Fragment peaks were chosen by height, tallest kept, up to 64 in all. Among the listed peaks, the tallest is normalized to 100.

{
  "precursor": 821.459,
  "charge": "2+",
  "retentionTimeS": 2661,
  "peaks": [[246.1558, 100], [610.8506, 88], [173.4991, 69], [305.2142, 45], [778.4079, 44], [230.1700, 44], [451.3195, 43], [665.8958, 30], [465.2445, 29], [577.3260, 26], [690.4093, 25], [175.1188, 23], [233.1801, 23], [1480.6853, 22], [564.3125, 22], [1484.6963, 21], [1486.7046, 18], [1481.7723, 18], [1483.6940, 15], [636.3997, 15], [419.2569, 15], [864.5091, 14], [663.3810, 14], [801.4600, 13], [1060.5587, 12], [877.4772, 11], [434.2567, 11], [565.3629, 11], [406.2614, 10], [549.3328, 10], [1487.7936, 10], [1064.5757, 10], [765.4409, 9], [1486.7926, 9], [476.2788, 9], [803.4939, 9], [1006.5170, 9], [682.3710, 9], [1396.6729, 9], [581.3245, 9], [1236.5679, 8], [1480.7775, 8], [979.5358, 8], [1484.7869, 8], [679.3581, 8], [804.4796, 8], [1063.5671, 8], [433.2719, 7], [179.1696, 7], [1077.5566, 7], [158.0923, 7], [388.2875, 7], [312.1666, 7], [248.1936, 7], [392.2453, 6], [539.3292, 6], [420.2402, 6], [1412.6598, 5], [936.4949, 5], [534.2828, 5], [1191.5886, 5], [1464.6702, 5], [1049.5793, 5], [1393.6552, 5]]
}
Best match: [TMTpro]-C[Carbamidomethyl]VVDVEANK[TMTpro]
Probability: 0.99
Formula: C58[13C]14H122N14[15N]4O22S | Theoretical neutral mass: 1640.9053 Da | Bonds covered: 8 of 8 | Taxon: Rattus norvegicus | Measured neutral mass: 1640.903 Da | Order taken from the database: none
Peaks accounted for: y1 = 451.3195 | y2 = 565.3629 | y3 = 636.3997 | y4 = 765.4409 | y5 = 864.5091 | y6 = 979.5358 | b1 = 465.2445 | b2 = 564.3125 | b3 = 663.3810 | b4 = 778.4079 | b5 = 877.4772 | b6 = 1006.5170 | b7 = 1077.5566 | b8 = 1191.5886 | whole tag = 305.2142

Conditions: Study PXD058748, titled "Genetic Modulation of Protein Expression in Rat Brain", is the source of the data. Taxonomy: Rattus norvegicus. Recorded for this sample: material: whole brain. Protease: trypsin. How were the spectra acquired? On Orbitrap Fusion, using HCD.